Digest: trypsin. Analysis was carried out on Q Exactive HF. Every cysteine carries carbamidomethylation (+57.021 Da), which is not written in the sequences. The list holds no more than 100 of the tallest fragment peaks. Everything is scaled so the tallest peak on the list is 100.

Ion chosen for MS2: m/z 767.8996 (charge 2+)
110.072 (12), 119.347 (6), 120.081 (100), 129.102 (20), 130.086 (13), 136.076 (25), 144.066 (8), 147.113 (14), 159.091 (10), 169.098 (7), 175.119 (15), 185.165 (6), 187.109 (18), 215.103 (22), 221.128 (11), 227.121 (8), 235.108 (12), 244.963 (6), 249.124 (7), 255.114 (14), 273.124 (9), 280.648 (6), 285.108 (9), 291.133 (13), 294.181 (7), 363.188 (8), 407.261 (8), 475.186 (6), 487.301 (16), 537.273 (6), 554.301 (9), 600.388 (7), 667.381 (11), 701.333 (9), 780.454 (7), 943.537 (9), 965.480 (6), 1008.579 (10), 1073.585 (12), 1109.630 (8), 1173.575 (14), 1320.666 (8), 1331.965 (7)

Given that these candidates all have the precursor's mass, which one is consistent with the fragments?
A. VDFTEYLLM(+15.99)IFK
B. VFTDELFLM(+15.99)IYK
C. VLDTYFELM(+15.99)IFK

A. Ion types: b and y; matched: 9 for A, 3 for B and 5 for C.

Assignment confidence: confident
Fragment ions: immonium F (120.081), immonium Y (136.076), b2 (215.103), y1-H2O (129.102), a2 (187.109), y1 (147.113), y1-NH3 (130.086), internal-FT-CO (221.128), y5 (667.381), y8-CH4SO (1008.579), y4 (554.301), y7 (943.537), y10 (1320.666), y3 (407.261), y6 (780.454), y2 (294.181), internal-FT (249.124), y4-NH3 (537.273)